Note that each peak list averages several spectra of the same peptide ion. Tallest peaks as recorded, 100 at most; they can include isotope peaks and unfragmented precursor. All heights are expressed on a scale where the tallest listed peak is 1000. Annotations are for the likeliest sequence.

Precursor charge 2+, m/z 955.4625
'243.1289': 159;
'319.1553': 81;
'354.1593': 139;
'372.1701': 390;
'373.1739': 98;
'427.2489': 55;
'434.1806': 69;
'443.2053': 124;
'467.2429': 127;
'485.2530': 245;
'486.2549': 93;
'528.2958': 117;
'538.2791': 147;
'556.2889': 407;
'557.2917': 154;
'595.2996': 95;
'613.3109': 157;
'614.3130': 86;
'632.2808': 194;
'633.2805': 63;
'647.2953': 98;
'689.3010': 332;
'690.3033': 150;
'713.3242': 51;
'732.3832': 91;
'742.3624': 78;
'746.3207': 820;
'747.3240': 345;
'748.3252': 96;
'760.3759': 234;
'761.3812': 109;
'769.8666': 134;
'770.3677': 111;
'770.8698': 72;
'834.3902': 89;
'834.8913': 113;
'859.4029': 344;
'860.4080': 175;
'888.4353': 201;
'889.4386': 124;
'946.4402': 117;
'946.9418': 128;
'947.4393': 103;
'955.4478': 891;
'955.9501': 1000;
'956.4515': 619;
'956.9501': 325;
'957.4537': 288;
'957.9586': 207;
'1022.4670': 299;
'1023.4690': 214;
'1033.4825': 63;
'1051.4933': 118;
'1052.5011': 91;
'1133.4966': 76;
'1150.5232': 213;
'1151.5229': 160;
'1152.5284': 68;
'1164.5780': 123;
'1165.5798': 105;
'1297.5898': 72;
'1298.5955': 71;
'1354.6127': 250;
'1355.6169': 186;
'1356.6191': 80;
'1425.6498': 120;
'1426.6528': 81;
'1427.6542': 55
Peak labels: 319.16 (y3 +GDK) | 434.18 (y4 +D) | 632.28 (y6 +PT) | 689.30 (y7 +G) | 746.32 (y8 +G) | 859.40 (y9 +L) | 1022.47 (y10 +Y) | 1150.52 (y11 +Q) | 1297.59 (y12 +F) | 1354.61 (y13 +G) | 1425.65 (y14 +A) | 713.32 (y14^2+) | 769.87 (y15^2+ +L) | 834.39 (y16^2+ +E) | 243.13 (b2 +EL) | 372.17 (b3 +E) | 485.25 (b4 +L) | 556.29 (b5 +A) | 613.31 (b6 +G) | 760.38 (b7 +F) | 888.44 (b8 +Q) | 1051.49 (b9 +Y) | 1164.58 (b10 +L) | 1133.50 (y11-17) | 354.16 (b3-18) | 467.24 (b4-18) | 538.28 (b5-18) | 595.30 (b6-18) | 742.36 (b7-18) | 1033.48 (b9-18) | 528.30 (a5) | 732.38 (a7) | 946.44 (prec-18^2+) | 955.45 (prec^2+) | 427.25 (internal LELA) | 373.17 (b3 isotope) | 486.25 (b4 isotope) | 557.29 (b5 isotope) | 614.31 (b6 isotope) | 633.28 (y6 isotope) | 690.30 (y7 isotope) | 747.32 (y8 isotope) | 748.33 (y8 2nd isotope) | 761.38 (b7 isotope) | 770.37 (y15^2+ isotope) | 770.87 (y15^2+ 2nd isotope) | 834.89 (y16^2+ isotope) | 860.41 (y9 isotope) | 889.44 (b8 isotope) | 946.94 (prec-18^2+ isotope) | 947.44 (prec-18^2+ 2nd isotope) | 955.95 (prec^2+ isotope) | 956.45 (prec^2+ 2nd isotope) | 956.95 (prec^2+ 3rd isotope) | 1023.47 (y10 isotope) | 1052.50 (b9 isotope) | 1151.52 (y11 isotope) | 1152.53 (y11 2nd isotope) | 1165.58 (b10 isotope) | 1298.60 (y12 isotope) | 1355.62 (y13 isotope) | 1356.62 (y13 2nd isotope) | 1426.65 (y14 isotope) | 1427.65 (y14 2nd isotope)
Leading candidate: ELELAGFQYLGGPTDGDK [99%]
PTMs: none
Formula: C85H128N20O30

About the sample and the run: Taxonomy: Zea mays. MS/MS fragmentation: CID.